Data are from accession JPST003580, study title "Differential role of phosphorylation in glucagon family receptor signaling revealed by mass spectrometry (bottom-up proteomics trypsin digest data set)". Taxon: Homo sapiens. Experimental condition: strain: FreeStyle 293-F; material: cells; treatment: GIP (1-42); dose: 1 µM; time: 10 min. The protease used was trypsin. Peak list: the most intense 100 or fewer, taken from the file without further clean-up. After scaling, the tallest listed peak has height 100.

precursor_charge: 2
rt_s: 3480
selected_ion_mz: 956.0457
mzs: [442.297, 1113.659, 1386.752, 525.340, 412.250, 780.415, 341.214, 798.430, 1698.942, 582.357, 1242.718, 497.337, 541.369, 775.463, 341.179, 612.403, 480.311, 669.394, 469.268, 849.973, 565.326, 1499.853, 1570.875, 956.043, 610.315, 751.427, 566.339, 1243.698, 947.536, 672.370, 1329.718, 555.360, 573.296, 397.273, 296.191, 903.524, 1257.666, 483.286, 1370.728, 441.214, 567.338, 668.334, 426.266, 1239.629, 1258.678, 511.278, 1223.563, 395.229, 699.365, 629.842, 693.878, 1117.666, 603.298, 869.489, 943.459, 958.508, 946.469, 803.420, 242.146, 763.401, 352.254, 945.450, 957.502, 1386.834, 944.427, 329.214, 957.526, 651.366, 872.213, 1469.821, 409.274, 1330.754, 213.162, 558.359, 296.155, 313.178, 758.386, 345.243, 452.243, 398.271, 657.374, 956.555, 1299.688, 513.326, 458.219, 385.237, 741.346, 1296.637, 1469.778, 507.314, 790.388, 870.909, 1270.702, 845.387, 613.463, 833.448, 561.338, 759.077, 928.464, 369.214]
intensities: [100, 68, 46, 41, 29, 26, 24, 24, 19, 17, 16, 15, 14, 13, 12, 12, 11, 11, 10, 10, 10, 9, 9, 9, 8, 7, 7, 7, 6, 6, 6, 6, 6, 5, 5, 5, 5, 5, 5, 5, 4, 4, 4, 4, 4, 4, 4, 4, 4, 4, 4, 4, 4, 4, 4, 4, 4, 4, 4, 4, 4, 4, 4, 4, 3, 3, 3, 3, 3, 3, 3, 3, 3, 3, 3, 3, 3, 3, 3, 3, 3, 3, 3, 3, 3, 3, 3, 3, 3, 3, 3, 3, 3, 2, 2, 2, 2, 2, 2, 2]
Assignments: y4 (442.297); y10 (1113.659); y13 (1386.752); b5 (525.340); b4 (412.250); b8-H2O (780.415); b3 (341.214); b8 (798.430); y16 (1698.942); b6 (582.357); y11 (1242.718); y5 (541.369); y7 (775.463); y6 (612.403); b7 (669.394); y16(2+) (849.973); b6-NH3 (565.326); y14 (1499.853); y15 (1570.875); precursor(2+) (956.043); precursor-NH3(2+) (947.536); int(PIQYAV) (672.370); y12 (1329.718); int(PIQYA) (573.296); y8 (903.524); b13 (1370.728); int(LQAL) (426.266); b4-NH3 (395.229); y13(2+) (693.878); int(LQ) (242.146); b7-H2O (651.366); b14 (1469.821); b2 (213.162); y3 (345.243); b12 (1299.688)
Plausible peptides:
- VLQALGSEPIQYAVPVVK, very strong
Modified residues: none
Formula: C89H147N21O25
Theoretical neutral mass: 1910.0877 Da
Precursor error: -5.7 ppm
Bond coverage: 13 of 17
Neutral mass: 1910.077 Da
Stretches of unproven order: V1-L2, P9-I10, V16-K18